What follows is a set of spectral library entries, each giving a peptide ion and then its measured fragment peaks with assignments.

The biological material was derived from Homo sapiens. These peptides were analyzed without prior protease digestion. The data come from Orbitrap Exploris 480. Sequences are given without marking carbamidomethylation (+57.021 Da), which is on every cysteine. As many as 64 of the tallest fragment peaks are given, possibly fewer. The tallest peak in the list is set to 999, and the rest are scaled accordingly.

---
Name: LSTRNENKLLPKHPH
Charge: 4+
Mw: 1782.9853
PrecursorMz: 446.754
mz_values: [102.055, 110.071, 116.070, 129.102, 149.045, 156.077, 167.055, 173.128, 195.598, 201.124, 223.065, 226.156, 235.120, 253.130, 305.136, 308.171, 342.018, 343.016, 359.028, 361.027, 361.198, 361.887, 374.121, 375.208, 390.190, 408.891, 429.087, 430.182, 431.087, 441.560, 442.250, 442.504, 442.750, 442.981, 443.224, 458.260, 463.245, 463.742, 472.251, 493.775, 505.291, 506.282, 511.296, 514.800, 520.285, 528.633, 528.794, 529.298, 542.307, 549.985, 551.639, 551.968, 557.641, 561.301, 562.312, 585.338, 615.337, 700.892, 709.892, 710.402, 728.420, 767.424, 830.415, 1056.584]
intensity_values: [55, 373, 60, 339, 59, 157, 64, 114, 52, 68, 96, 96, 163, 294, 109, 109, 55, 251, 220, 925, 484, 61, 244, 77, 71, 55, 101, 456, 538, 102, 72, 91, 104, 118, 90, 118, 90, 98, 184, 53, 74, 54, 60, 91, 55, 243, 197, 287, 74, 61, 67, 157, 999, 53, 81, 73, 381, 181, 79, 80, 138, 58, 79, 59]
assignment: ["immonium E", "immonium H", null, null, null, "y_1", null, "a_2", "y_3++", "b_2", null, null, "y_2-H2O", "y_2", null, "y_5++", null, null, null, null, null, "y_9+++", null, null, "y_3", null, null, null, null, null, "p-H2O++++", "p-H2O++++ M+1", null, null, null, null, "b_8-H2O++", "b_8-NH3++", "b_8++", null, null, null, "b_13+++", null, "b_9-NH3++", "y_13+++", "b_9++", null, null, null, null, null, "y_14+++", null, null, "b_10++", "y_5", null, null, null, "y_6", null, null, "b_9"]
ID confidence: 0.99

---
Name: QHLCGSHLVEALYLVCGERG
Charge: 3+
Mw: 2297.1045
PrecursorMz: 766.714
mz_values: [102.055, 110.071, 120.081, 129.102, 136.076, 163.039, 178.053, 223.119, 232.140, 248.114, 249.098, 266.125, 355.064, 379.209, 387.676, 388.174, 396.683, 401.674, 402.169, 410.679, 418.205, 458.216, 458.712, 467.222, 494.250, 507.750, 508.246, 516.756, 572.272, 572.767, 578.236, 581.279, 607.792, 608.286, 616.796, 650.835, 659.344, 664.335, 664.829, 673.339, 677.305, 745.868, 746.362, 754.871, 755.370, 760.703, 761.038, 790.389, 802.367, 802.893, 803.324, 811.413, 820.352, 852.435, 916.417, 953.452, 960.463, 1017.000, 1066.536, 1137.575, 1215.565, 1266.618, 1328.653, 1365.687]
intensity_values: [72, 118, 76, 111, 204, 63, 62, 102, 62, 63, 205, 127, 54, 62, 68, 69, 54, 212, 215, 155, 190, 194, 237, 200, 62, 136, 168, 130, 228, 475, 576, 263, 433, 849, 630, 81, 77, 181, 268, 327, 764, 87, 175, 164, 198, 188, 304, 720, 79, 74, 106, 109, 68, 65, 61, 999, 77, 182, 361, 299, 102, 401, 86, 195]
assignment: ["immonium E", "immonium H", null, null, "immonium Y", null, null, null, "y_2", "b_2-H2O", "b_2-NH3", "b_2", null, "b_3", null, null, null, "b_7-H2O++", "b_7-NH3++", "b_7++", "y_4", "b_8-H2O++", "b_8-NH3++", "b_8++", null, "b_9-H2O++", "b_9-NH3++", "b_9++", "b_10-H2O++", "b_10-NH3++", "y_5", "b_10++", "b_11-H2O++", "b_11-NH3++", "b_11++", null, null, "b_12-H2O++", "b_12-NH3++", "b_12++", "y_6", "b_13-H2O++", "b_13-NH3++", "b_13++", "b_13++ M+1", "p-H2O+++", "p-NH3+++", "y_7", null, "b_14-NH3++", "b_7-NH3", "b_14++", "b_7", "b_15-NH3++", "b_8-NH3", "y_8", "y_17++", "y_18++", "y_9", "y_10", "b_11-NH3", "y_11", "b_12-NH3", "y_12"]
ID confidence: 0.99

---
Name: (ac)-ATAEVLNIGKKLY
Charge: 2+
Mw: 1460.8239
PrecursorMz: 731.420
mz_values: [101.071, 102.055, 110.071, 120.081, 127.039, 129.102, 133.086, 136.076, 159.093, 160.043, 163.040, 166.086, 173.093, 173.129, 174.113, 178.054, 186.125, 197.093, 201.088, 201.124, 204.066, 210.026, 215.104, 223.120, 226.156, 241.082, 268.130, 286.140, 289.181, 295.167, 302.135, 345.214, 415.183, 423.262, 514.252, 608.380, 624.372, 626.888, 627.352, 631.879, 638.808, 640.883, 641.393, 654.437, 674.317, 675.413, 713.249, 714.227, 722.431, 722.872, 723.358, 726.698, 726.940, 767.513, 835.514, 836.490, 854.475, 866.586, 948.587, 949.615, 1047.667, 1118.473, 1167.675, 1176.708]
intensity_values: [149, 336, 415, 426, 101, 999, 197, 424, 79, 90, 132, 141, 91, 87, 80, 253, 88, 119, 126, 79, 104, 220, 223, 214, 171, 86, 290, 320, 206, 111, 109, 111, 544, 129, 390, 223, 80, 170, 181, 97, 80, 323, 149, 153, 117, 89, 113, 93, 104, 80, 97, 81, 87, 105, 229, 117, 137, 81, 323, 106, 211, 247, 187, 180]
assignment: [null, "immonium E", null, null, null, null, null, "immonium Y", null, null, null, null, null, null, null, null, null, "b_2-H2O", null, null, null, null, "b_2", null, null, null, "b_3-H2O", "b_3", null, "y_2", "int TAE", null, "b_4", "y_3", "b_5", "y_5", "y_11++", null, null, "b_12-H2O++", null, "b_12++", null, null, null, null, null, null, null, null, null, null, null, null, "y_7", null, "b_8", null, "y_8", null, "y_9", null, "b_11", "y_10"]
ID confidence: 0.99